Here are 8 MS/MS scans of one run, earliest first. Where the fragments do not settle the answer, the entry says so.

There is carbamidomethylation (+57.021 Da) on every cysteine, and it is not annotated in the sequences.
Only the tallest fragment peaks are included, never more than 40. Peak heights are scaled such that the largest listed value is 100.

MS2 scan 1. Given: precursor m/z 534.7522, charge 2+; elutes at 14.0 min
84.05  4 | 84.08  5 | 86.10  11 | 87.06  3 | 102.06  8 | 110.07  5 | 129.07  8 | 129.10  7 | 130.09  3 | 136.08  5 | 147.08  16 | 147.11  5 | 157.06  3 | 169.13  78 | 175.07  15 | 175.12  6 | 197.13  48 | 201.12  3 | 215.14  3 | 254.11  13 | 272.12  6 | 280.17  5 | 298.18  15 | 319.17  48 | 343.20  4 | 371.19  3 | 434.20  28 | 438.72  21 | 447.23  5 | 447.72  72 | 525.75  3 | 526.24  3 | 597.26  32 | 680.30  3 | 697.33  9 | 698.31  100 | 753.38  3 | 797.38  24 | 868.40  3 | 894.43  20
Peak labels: 136.08 immonium Y, 147.08 a2, 157.06 b2-18, 169.13 PV-28 internal, 175.07 b2, 175.12 y1, 197.13 PV internal, 201.12 VT internal, 254.11 b3-18, 272.12 b3, 280.17 PVT-18 internal, 298.18 PVT internal, 319.17 y3, 343.20 a4, 371.19 b4, 434.20 y4, 438.72 y8-18^2, 447.72 y8^2, 525.75 p-18^2, 526.24 p-17^2, 597.26 y5, 680.30 y6-18, 698.31 y6, 797.38 y7, 894.43 y8
Proposed peptide: SSPVTYN(+0.98)SGR (high)

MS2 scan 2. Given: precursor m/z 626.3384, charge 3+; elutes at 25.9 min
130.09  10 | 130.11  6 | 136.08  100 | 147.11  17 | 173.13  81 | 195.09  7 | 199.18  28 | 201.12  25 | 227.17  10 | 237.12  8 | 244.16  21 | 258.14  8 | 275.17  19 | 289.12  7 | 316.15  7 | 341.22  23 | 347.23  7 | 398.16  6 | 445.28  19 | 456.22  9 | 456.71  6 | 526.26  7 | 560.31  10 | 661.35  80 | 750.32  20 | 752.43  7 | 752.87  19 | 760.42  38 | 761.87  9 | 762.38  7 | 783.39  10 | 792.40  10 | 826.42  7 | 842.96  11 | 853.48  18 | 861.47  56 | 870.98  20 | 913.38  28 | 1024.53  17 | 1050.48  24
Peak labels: 130.09 y1-17, 136.08 immonium Y, 147.11 y1, 173.13 TV-28 internal, 199.18 a2, 201.12 TV internal, 227.17 b2, 258.14 y2-17, 275.17 y2, 316.15 VTD internal, 445.28 y4, 560.31 y5, 661.35 y6, 752.43 b7, 752.87 y14-18^2, 760.42 y7, 761.87 y14^2, 853.48 b8, 861.47 y8, 1024.53 y9
Proposed peptide: LLKPGN(+0.98)QTYTVTDAVQK (fairly high); or LLKPGNQ(+0.98)TYTVTDAVQK (very low)

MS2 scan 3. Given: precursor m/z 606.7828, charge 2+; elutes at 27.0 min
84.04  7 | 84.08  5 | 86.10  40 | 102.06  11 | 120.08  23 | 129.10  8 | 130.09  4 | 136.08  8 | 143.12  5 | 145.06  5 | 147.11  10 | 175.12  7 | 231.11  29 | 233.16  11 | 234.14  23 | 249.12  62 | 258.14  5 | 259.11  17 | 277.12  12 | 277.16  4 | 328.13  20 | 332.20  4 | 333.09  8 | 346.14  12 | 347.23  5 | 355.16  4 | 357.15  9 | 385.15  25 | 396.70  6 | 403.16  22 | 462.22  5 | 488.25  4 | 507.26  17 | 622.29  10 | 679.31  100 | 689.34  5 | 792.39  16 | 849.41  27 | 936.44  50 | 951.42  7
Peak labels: 84.04 immonium E-18, 84.08 immonium K-17, 86.10 immonium L/I, 102.06 a1, 120.08 immonium F, 129.10 y1-18, 130.09 y1-17, 145.06 SG internal, 147.11 y1, 234.14 y2, 249.12 a2, 258.14 SGL internal, 259.11 b2-18, 277.12 b2, 333.09 GN(+0.98)C internal, 346.14 b3-18, 347.23 y3, 396.70 y7^2, 403.16 b4-18, 507.26 y4, 622.29 y5, 679.31 y6, 792.39 y7, 849.41 y8, 936.44 y9
Proposed peptide: EFSGLGN(+0.98)CISK (high)

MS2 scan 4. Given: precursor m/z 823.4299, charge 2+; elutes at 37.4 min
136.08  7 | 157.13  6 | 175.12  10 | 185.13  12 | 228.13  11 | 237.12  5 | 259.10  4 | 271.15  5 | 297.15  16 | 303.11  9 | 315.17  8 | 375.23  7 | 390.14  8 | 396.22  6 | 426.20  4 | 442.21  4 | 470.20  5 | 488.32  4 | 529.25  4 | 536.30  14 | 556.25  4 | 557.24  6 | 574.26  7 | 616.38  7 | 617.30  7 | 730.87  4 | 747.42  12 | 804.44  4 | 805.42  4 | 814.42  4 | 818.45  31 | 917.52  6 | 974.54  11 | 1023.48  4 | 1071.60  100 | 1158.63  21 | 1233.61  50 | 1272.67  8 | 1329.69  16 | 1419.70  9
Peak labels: 157.13 a2, 175.12 y1, 185.13 b2, 228.13 GVA internal, 259.10 GNS internal, 303.11 MGN internal, 375.23 y3, 390.14 MGNS internal, 470.20 b5-17, 488.32 y4, 536.30 y10^2, 556.25 b6-18, 557.24 b6-17, 574.26 b6, 616.38 y5, 730.87 y14^2, 747.42 y6, 814.42 p-17^2, 818.45 y7, 917.52 y8, 974.54 y9, 1071.60 y10, 1158.63 y11, 1272.67 y12, 1329.69 y13
Proposed peptide: LAMGNSPGVAMQLTVR picked at isotope +1 (high)

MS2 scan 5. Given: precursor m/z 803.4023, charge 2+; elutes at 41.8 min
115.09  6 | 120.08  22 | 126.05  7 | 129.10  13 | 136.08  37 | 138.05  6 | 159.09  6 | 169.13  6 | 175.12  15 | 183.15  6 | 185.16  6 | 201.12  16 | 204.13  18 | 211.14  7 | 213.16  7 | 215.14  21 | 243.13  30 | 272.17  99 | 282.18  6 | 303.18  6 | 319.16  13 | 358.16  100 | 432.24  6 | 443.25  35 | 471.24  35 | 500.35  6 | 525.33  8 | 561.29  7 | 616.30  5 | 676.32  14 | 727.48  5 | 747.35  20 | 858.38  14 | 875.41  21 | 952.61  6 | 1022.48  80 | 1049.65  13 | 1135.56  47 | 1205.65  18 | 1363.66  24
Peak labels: 120.08 immonium F, 129.10 y1-18, 204.13 y2, 215.14 a2, 243.13 b2, 319.16 y3, 358.16 b3, 443.25 a4, 471.24 b4, 561.29 y5, 676.32 y6, 747.35 y7, 858.38 y8-17, 875.41 y8, 1022.48 y9, 1135.56 y10, 1363.66 y12
Proposed peptide: IEDIIFQADE(+14.02)VDGK (low); or IEDIIFQADEVD(+14.02)GK (very low)

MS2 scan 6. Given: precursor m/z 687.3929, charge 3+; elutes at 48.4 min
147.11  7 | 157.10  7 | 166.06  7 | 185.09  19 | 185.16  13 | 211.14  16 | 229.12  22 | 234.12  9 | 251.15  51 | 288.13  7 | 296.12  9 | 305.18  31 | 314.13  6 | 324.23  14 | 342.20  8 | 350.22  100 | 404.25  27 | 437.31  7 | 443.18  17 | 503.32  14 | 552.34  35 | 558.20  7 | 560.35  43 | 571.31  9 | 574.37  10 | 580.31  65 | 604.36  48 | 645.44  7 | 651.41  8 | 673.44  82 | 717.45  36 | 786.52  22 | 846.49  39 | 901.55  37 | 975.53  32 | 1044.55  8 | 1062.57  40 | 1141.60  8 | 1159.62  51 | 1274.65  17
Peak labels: none
Proposed peptide: none found

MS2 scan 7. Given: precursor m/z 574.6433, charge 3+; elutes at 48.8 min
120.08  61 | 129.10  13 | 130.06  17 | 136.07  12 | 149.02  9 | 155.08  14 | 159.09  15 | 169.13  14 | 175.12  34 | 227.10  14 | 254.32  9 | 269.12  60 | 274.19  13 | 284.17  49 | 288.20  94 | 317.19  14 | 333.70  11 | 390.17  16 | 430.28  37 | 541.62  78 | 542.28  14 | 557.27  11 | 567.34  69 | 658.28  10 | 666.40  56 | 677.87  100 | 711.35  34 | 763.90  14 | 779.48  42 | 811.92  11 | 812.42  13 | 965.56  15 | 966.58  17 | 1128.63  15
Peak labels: 136.07 immonium Y, 155.08 PG internal, 159.09 immonium W, 169.13 a2, 175.12 y1, 227.10 PE internal, 269.12 PGN internal, 284.17 y5^2, 317.19 y3, 333.70 y6^2, 390.17 PEY internal, 430.28 y4, 541.62 y14^3, 567.34 y5, 658.28 PGNPEY internal, 666.40 y6, 677.87 y11^2, 779.48 y7, 811.92 y14^2, 812.42 y14^2 13C, 965.56 y8, 1128.63 y9
Proposed peptide: VPGNPEYWLVHLAAR (high)

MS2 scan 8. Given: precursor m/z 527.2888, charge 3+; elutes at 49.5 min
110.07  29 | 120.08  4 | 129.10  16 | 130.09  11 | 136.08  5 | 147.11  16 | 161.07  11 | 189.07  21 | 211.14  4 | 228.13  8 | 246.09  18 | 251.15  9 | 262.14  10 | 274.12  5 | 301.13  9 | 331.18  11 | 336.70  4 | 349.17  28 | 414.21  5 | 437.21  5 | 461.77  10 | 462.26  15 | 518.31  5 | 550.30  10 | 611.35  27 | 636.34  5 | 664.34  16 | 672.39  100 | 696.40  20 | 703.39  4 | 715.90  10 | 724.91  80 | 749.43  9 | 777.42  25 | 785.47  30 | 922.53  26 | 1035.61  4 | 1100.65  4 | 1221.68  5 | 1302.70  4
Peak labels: none
Proposed peptide: none found

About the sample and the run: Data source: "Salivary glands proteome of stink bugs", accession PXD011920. Conditions of this sample: material: salivary glands (mature females); extract: soluble protein, trypsin digest. Digestion enzyme: trypsin. Data were collected on Q Exactive Plus.